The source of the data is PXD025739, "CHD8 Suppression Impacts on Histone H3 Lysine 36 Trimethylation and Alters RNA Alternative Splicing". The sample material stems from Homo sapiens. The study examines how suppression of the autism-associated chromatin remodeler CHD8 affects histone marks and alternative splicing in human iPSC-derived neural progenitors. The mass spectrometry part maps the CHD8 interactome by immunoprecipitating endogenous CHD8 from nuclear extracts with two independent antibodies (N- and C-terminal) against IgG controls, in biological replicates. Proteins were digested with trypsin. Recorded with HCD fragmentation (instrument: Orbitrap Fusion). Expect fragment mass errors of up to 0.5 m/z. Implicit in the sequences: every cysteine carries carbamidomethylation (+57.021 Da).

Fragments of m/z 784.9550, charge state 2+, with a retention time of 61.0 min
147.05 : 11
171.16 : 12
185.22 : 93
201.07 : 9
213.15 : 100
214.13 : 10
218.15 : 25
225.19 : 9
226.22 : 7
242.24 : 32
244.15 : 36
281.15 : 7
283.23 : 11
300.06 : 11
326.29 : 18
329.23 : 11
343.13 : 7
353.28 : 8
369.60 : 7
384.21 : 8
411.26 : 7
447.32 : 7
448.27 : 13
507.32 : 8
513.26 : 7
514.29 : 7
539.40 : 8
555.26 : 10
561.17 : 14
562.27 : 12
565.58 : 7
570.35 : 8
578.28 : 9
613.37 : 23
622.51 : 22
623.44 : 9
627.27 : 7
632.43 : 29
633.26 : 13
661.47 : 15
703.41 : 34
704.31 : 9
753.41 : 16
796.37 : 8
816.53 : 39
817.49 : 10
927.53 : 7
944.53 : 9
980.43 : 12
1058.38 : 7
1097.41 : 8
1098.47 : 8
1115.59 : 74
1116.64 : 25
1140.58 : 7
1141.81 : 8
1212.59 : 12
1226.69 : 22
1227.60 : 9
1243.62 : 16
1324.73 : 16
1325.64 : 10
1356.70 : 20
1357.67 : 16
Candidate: IVLQGNQLAALTQ(+0.98)AK, probability 98%
Molecular formula: C69H121N19O22; Precursor mass error: +1.3 ppm; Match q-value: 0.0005; Protein match: Chromodomain-helicase-DNA-binding protein 8 (CHD8, Q9HCK8); Species: Homo sapiens; Order not fixed by the main ion series: I1-V2, G5-N6, A10-L11, T12-Q13
Marked peaks:
147.05 : 11 [y1]
171.16 : 12 [none]
185.22 : 93 [a2]
201.07 : 9 [y2-NH3]
213.15 : 100 [b2]
214.13 : 10 [none]
218.15 : 25 [y2]
225.19 : 9 [none]
226.22 : 7 [none]
242.24 : 32 [none]
244.15 : 36 [none]
281.15 : 7 [none]
283.23 : 11 [none]
300.06 : 11 [none]
326.29 : 18 [b3]
329.23 : 11 [y3-H2O]
343.13 : 7 [y7-H2O++]
353.28 : 8 [none]
369.60 : 7 [none]
384.21 : 8 [none]
411.26 : 7 [none]
447.32 : 7 [none]
448.27 : 13 [y4]
507.32 : 8 [none]
513.26 : 7 [none]
514.29 : 7 [none]
539.40 : 8 [none]
555.26 : 10 [none]
561.17 : 14 [none]
562.27 : 12 [none]
565.58 : 7 [none]
570.35 : 8 [none]
578.28 : 9 [none]
613.37 : 23 [y12-H2O++]
622.51 : 22 [y12++]
623.44 : 9 [none]
627.27 : 7 [none]
632.43 : 29 [y6]
633.26 : 13 [y6 isotope]
661.47 : 15 [none]
703.41 : 34 [y7]
704.31 : 9 [y7 isotope]
753.41 : 16 [b7]
796.37 : 8 [none]
816.53 : 39 [y8]
817.49 : 10 [y8 isotope]
927.53 : 7 [y9-NH3]
944.53 : 9 [y9]
980.43 : 12 [none]
1058.38 : 7 [none]
1097.41 : 8 [none]
1098.47 : 8 [y11-NH3]
1115.59 : 74 [y11]
1116.64 : 25 [y11 isotope]
1140.58 : 7 [none]
1141.81 : 8 [none]
1212.59 : 12 [none]
1226.69 : 22 [y12-NH3]
1227.60 : 9 [y12-NH3 isotope]
1243.62 : 16 [y12]
1324.73 : 16 [none]
1325.64 : 10 [none]
1356.70 : 20 [y13]
1357.67 : 16 [y13 isotope]